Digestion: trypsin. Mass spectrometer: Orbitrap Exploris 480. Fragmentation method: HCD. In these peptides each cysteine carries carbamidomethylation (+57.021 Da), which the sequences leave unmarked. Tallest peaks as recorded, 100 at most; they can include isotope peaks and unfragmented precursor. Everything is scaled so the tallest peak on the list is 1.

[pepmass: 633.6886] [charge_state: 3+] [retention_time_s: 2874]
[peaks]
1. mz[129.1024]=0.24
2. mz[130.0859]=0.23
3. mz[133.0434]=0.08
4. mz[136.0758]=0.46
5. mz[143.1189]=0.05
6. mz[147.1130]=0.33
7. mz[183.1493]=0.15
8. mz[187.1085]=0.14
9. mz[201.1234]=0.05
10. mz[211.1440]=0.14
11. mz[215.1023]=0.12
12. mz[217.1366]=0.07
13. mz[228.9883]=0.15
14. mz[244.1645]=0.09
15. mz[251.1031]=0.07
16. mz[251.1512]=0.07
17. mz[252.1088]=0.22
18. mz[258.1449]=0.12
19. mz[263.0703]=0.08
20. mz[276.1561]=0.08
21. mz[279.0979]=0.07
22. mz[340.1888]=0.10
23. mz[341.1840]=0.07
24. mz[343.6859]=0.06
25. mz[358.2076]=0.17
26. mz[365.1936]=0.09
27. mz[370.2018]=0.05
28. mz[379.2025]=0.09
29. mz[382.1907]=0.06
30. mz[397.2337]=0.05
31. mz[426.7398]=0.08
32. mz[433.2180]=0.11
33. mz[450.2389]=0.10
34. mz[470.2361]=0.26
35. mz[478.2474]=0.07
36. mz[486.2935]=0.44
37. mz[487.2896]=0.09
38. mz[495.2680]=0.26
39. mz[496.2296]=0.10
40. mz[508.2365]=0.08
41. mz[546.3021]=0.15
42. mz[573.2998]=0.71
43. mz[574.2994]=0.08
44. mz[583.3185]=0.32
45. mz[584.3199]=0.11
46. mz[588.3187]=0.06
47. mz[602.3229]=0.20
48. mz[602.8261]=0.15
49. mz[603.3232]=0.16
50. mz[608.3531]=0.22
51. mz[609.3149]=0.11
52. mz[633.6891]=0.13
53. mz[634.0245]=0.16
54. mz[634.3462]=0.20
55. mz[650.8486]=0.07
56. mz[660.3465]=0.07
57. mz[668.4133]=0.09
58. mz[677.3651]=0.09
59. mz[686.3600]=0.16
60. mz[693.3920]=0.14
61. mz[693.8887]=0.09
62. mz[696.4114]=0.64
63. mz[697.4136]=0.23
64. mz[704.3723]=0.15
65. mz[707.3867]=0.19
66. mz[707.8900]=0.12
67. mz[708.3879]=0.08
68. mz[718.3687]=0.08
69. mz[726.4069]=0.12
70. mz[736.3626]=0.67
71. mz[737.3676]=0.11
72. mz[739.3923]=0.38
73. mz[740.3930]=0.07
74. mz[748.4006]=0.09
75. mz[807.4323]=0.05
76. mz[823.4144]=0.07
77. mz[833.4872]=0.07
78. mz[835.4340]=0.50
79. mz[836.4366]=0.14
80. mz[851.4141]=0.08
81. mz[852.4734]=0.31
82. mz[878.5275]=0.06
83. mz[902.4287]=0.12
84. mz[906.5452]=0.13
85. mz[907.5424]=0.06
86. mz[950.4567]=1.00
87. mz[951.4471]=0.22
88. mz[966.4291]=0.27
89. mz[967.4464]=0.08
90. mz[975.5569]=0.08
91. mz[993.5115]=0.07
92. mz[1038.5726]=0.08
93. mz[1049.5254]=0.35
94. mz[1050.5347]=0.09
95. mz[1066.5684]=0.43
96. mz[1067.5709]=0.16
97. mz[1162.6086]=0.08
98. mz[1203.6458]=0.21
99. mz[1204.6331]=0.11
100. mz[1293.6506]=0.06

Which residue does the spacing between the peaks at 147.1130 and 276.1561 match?
gap=129.0431; residue=glutamate (E); residue mass=129.0426

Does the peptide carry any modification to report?
The answer is no.

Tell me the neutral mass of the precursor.
1898.044 Da, calculated as (m/z − 1.00728) × 3.

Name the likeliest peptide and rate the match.
RTPDLLPLCHPIPLEK
Confidence in the match: 99%
Also possible: nothing close

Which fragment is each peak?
{"129.1024": "y1-H2O", "130.0859": "y1-NH3", "133.0434": "immonium C(cam)", "147.1130": "y1", "258.1449": "y2-H2O", "276.1561": "y2", "340.1888": "b6-NH3++", "397.2337": "b7++", "470.2361": "b4", "486.2935": "y4", "508.2365": "PLCH internal", "583.3185": "b5", "584.3199": "b5 isotope", "602.3229": "b10++", "602.8261": "b10++ isotope", "603.3232": "b10++ 2nd isotope", "633.6891": "parent+++", "634.0245": "parent+++ isotope", "650.8486": "b11++", "668.4133": "a6", "696.4114": "b6", "697.4136": "b6 isotope", "707.3867": "b12++", "707.8900": "b12++ isotope", "708.3879": "b12++ 2nd isotope", "718.3687": "PLCHPI internal", "833.4872": "y7", "906.5452": "b8", "907.5424": "b8 isotope", "993.5115": "y8", "1038.5726": "a9", "1066.5684": "b9", "1067.5709": "b9 isotope", "1203.6458": "b10"}

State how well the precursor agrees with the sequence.
Against the calculated m/z of 633.6889, the error is -0.4 ppm.